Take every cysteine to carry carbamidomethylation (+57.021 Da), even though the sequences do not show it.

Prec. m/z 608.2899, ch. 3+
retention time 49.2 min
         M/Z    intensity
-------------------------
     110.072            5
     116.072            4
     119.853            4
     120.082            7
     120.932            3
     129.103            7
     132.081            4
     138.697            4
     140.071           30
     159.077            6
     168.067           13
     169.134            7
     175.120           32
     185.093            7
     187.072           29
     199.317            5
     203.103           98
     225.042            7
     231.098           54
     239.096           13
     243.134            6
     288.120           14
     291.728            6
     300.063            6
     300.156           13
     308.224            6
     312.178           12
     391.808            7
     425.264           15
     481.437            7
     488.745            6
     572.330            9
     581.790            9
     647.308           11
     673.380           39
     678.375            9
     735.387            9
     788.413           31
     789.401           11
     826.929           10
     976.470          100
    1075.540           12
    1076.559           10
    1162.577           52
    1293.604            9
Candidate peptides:
1. TEGELMSVGMDTFIHR 0.99
Formula: C77H123N21O26S2; Theoretical neutral mass: 1821.8390 Da; Precursor mass error: +4.9 ppm; Intensity explained: 75%; Organism: Homo sapiens; Stretches of unproven order: T1-E2, E4-L5, G9-M10
Fragment ions: 976.47 is y8, 203.10 is a2, 231.10 is b2, 1162.58 is y10, 673.38 is y5, 175.12 is y1, 788.41 is y6, 187.07 is int(EG), 425.26 is y3, 288.12 is b3, 300.16 is int(GEL), 312.18 is y2, 1075.54 is y9, 647.31 is y11²⁺, 572.33 is y4, 1293.60 is y11, 581.79 is y10²⁺, 120.08 is immonium F, 488.75 is y8²⁺, 243.13 is int(EL), 159.08 is int(EG-CO), 110.07 is immonium H

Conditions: Species sampled: Homo sapiens. The fragments were produced by HCD.